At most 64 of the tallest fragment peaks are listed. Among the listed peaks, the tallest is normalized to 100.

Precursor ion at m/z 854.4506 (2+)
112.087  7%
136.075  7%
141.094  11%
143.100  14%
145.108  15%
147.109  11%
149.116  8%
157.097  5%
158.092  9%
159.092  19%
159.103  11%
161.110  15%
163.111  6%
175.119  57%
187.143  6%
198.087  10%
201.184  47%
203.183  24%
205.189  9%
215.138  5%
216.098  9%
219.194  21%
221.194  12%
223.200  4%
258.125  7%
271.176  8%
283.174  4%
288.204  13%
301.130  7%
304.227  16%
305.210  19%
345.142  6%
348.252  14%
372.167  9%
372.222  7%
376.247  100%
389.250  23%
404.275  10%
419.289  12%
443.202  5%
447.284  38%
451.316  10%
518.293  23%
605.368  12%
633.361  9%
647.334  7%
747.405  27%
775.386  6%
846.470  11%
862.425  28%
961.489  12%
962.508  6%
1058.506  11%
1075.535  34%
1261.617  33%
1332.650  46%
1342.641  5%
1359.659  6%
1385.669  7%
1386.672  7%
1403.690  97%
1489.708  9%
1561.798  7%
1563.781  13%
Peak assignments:
ion	m/z
y1 +R	175.119
y2 +L	288.204
y3 +T	389.250
y4 +E	518.293
y5 +E	647.334
y6 +Q	775.386
y7 +S	862.425
y8 +V	961.489
y9 +N	1075.535
y10 +W	1261.617
y11 +A	1332.650
b1 +(itraq8)-A	376.247
b2 +A	447.284
b3 +W	633.361
b4 +N	747.405
b5 +V	846.470
y1-17	158.092
y2-17	271.176
y3-17	372.222
y9-17	1058.506
b10-17	1403.690
a1	348.252
a2	419.289
a3	605.368
internal-TL-28	187.143
internal-SQ-18	198.087
internal-TL	215.138
internal-SQ	216.098
internal-AW	258.125
internal-WN	301.130
internal-SQE	345.142
internal-AWN	372.167
Imm-R-17	112.087
Imm-W	159.092
whole tag	305.210
Call: (itraq8)-AAWNVSQEETLR [secure]
Mods: an iTRAQ 8-plex tag on the N-terminus | Precursor error: -1.6 ppm | Explained intensity: 69% | Bond coverage: 11 of 11 | Protein match: CSC1/OSCA1-like N-terminal transmembrane domain-containing protein (PTTT1_LOCUS23289, A0A8J9SW76) | Observed mass: 1706.887 Da

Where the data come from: Species: Phaeodactylum tricornutum. Recorded for this sample: material: cells. Digestion was done with trypsin. Data were collected on LTQ Orbitrap Velos.